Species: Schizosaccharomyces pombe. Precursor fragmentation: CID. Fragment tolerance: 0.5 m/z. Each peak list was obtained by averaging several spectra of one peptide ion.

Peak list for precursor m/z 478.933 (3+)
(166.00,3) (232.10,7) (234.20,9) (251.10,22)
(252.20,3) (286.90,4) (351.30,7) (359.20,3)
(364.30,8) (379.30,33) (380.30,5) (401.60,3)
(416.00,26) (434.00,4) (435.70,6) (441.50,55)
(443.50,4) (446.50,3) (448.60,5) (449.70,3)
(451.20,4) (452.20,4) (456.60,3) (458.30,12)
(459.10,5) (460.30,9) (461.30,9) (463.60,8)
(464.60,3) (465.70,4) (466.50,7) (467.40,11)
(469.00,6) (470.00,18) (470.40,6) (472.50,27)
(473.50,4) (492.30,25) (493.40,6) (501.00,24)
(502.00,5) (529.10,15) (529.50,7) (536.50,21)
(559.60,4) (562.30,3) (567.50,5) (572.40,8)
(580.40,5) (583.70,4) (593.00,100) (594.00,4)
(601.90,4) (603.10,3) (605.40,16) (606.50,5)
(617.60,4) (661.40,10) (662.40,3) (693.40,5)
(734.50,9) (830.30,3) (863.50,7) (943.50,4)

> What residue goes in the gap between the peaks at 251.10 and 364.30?
The spacing comes out at 113.20. That corresponds to leucine or isoleucine (L/I), residue mass 113.08.

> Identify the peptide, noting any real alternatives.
{"IHIAHEELLFGR": "99%"}

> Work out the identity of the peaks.
y2 +GR	232.10
y3 +F	379.30
y4 +L	492.30
y5 +L	605.40
y6 +E	734.50
y7 +E	863.50
y8^2+ +H	501.00
y9^2+ +A	536.50
y10^2+ +I	593.00
y11^2+ +H	661.40
y11^3+	441.50
b2 +IH	251.10
b3 +I	364.30
b5 +AH	572.40
b6^2+ +E	351.30
b7^2+ +E	416.00
b8 +L	943.50
b8^2+	472.50
b9^2+ +L	529.10
y3 isotope	380.30
y4 isotope	493.40
y5 isotope	606.50